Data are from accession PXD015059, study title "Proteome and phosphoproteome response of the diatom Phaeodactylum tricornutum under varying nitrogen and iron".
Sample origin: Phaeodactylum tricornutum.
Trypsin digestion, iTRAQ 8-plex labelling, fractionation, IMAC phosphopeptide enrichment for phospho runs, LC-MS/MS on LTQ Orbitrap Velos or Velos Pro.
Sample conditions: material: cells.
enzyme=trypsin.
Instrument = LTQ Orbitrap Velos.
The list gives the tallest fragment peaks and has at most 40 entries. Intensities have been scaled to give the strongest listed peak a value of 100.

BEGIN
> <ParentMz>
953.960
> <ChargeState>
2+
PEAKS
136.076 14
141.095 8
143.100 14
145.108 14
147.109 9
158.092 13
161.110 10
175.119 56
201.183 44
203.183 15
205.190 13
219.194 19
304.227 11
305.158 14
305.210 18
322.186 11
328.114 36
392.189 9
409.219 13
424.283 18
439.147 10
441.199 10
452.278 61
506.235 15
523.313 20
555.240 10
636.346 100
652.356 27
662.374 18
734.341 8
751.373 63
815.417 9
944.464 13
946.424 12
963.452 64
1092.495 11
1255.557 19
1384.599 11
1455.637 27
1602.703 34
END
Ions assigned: 175.12 (y1), 322.19 (y2), 409.22 (y3), 636.35 (y5), 751.37 (y6), 963.45 (y8), 1092.50 (y9), 1255.56 (y10), 1384.60 (y11), 1455.64 (y12), 452.28 (b1), 523.31 (b2), 652.36 (b3), 815.42 (b4), 944.46 (b5), 158.09 (y1-NH3), 305.16 (y2-NH3), 392.19 (y3-NH3), 506.24 (y4-NH3), 734.34 (y6-NH3), 946.42 (y8-NH3), 424.28 (a1), 328.11 (int. PDD), 441.20 (int. PDDL), 555.24 (int. PDDLN), 136.08 (immonium Y), 305.21 (whole tag)
Match: (itraq8)-FAEYEPDDLNSFR
Assignment confidence: 99%
Lower-ranked matches: none found
PTMs: an iTRAQ 8-plex tag on the N-terminus; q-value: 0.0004; Protein match: Protein transport protein SEC23 (Sec23, B7FP49); Residues: 555-567